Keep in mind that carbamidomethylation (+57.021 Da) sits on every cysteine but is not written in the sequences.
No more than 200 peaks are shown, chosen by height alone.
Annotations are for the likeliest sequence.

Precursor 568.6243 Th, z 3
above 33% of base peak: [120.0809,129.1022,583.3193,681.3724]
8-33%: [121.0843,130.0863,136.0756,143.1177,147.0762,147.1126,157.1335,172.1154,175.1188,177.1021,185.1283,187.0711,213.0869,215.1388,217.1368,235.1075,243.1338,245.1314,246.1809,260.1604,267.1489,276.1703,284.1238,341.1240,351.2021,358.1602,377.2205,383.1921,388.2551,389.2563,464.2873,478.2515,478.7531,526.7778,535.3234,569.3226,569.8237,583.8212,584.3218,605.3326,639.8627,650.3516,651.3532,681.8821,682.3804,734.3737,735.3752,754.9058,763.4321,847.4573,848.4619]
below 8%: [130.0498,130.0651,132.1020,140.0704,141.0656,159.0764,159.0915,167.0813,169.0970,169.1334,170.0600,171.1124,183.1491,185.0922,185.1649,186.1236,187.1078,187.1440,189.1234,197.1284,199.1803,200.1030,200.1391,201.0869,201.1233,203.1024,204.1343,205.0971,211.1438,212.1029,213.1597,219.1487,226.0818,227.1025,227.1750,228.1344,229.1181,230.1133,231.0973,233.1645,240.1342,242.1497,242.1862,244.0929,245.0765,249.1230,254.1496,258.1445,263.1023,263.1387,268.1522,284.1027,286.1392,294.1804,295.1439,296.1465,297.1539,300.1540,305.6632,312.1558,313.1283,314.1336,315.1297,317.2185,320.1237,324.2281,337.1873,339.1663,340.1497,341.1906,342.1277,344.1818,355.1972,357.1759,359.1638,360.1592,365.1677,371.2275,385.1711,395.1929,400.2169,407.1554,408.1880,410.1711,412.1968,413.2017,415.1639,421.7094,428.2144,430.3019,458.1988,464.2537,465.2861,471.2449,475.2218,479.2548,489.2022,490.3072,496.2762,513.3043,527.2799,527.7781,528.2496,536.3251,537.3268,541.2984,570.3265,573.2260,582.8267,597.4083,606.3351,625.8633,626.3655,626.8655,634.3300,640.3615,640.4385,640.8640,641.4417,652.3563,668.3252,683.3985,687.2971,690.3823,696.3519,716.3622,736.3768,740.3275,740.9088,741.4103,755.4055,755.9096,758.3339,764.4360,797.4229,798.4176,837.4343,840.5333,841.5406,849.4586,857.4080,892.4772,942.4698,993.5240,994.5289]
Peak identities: y1 +K (147.1126); y2 +V (246.1809); y3 +M (377.2205); y4 +L (490.3072); y5 +D (605.3326); y6 +E (734.3737); y7 +I (847.4573); b2 +MI (245.1314); b4 +ET (475.2218); b6 +PD (687.2971); b7 +A (758.3339); b8 +V (857.4080); y1-H2O (129.1022); y1-NH3 (130.0863); y6-H2O (716.3622); b7-H2O (740.3275); a2 (217.1368); y5 iso1 (606.3351); y6 iso1 (735.3752); y6 iso2 (736.3768); y7 iso1 (848.4619); y7 iso2 (849.4586)
What it could be:
- MIETPDAVIEDLMVK (high, 99%)
PTMs: none; Formula: C74H126N16O25S2; Precursor mass error: -0.6 ppm; Residues the ladder does not order: M1-I2, E3-T4, P5-D6
Likely co-fragmented peptide: GREDDRLLPIITELGELGFK, 4+, precursor 568.56. Ions: y2 (294.1804); y3 (351.2021); b4 (458.1988); y4 (464.2873); b5 (573.2260); y6 (650.3516); y7 (763.4321); y8 (892.4772); y9 (993.5240)

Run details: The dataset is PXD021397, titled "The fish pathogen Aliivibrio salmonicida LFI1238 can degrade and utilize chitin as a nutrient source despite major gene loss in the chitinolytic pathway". The sample material stems from Aliivibrio salmonicida LFI1238. Sample conditions: strain: LFI1238; medium: minimal medium with 1% beta-chitin as sole carbon source; time: mid-exponential phase. The digest was prepared with trypsin. Mass spectrometer: Q Exactive. Fragmentation method: HCD.